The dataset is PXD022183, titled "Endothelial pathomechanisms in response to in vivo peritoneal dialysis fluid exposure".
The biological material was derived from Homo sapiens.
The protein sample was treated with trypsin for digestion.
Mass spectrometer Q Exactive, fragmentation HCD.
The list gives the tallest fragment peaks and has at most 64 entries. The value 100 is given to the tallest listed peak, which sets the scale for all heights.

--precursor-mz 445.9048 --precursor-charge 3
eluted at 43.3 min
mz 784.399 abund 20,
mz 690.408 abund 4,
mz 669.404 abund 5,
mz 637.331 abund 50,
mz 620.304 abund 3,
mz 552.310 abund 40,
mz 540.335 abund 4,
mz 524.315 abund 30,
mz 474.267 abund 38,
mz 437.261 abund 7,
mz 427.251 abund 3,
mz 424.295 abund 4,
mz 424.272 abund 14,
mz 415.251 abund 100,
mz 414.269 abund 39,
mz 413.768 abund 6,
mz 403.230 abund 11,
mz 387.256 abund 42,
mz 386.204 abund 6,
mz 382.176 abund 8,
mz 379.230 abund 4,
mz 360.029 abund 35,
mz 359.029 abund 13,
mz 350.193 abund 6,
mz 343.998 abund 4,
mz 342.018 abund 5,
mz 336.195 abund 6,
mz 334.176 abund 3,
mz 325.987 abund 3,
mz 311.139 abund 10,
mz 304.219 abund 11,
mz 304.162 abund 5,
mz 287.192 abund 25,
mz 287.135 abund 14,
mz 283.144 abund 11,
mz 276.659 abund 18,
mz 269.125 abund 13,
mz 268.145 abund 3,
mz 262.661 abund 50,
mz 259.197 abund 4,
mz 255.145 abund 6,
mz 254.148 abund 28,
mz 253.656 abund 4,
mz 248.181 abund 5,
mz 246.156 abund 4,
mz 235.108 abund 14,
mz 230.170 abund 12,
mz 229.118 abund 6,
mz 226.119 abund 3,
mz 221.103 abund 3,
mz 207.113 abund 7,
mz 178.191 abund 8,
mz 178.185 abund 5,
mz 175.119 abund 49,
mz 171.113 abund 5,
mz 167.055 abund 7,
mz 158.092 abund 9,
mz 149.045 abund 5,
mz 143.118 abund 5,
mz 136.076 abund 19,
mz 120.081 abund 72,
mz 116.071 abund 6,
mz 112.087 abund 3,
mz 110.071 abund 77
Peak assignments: 175.119 y1 +R, 304.162 y2 +E, 403.230 y3 +V, 474.267 y4 +A, 637.331 y5 +Y, 784.399 y6 +F, 287.192 b1 +(+229.16)-G, 415.251 b2 +Q, 552.310 b3 +H, 276.659 b3^2, 350.193 b4^2 +F, 158.092 y1-NH3, 287.135 y2-NH3, 386.204 y3-NH3, 620.304 y5-NH3, 268.145 b3-NH3^2, 259.197 a1, 387.256 a2, 524.315 a3, 143.118 internal AV-CO, 171.113 internal AV, 207.113 internal YA-CO, 229.118 internal VE, 235.108 internal YA, 283.144 internal FY-CO, 311.139 internal FY, 334.176 internal YAV, 382.176 internal FYA, 110.071 Imm-H, 112.087 Imm-R-NH3, 120.081 Imm-F, 136.076 Imm-Y, 230.170 intact tag
Peptide: (+229.16)-GQHFYAVER (confidence 0.99)
Precursor mass error: -0.6 ppm
Intensity explained: 70%
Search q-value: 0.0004
Species: Homo sapiens
Observed mass: 1334.693 Da
Residues whose order the peaks leave open: none